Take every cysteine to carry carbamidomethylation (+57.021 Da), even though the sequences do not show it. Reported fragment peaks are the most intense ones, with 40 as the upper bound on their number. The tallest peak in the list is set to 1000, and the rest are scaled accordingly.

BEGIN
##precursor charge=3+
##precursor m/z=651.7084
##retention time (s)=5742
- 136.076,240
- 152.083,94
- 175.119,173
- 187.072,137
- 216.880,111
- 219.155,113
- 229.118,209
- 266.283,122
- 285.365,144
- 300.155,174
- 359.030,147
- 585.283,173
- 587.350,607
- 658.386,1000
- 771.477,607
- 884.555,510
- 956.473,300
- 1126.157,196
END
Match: LDENLTGNVLLLAGELIR
Est. probability: 90%
Error: +4.7 ppm; Observed mass: 1952.103 Da; Order taken from the database: L1-D2, E3-L5, T6-V9, G14-I17
Interpreted peaks:
ion	m/z
y6+	658.386
y5+	587.350
y7+	771.477
y8+	884.555
b9+	956.473
b2+	229.118
int(GEL)	300.155
b5+	585.283
y1+	175.119
int(GE)	187.072

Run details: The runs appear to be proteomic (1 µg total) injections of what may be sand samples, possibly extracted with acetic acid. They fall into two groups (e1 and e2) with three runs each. The proteins underwent trypsin digestion. Method used for fragmentation: HCD.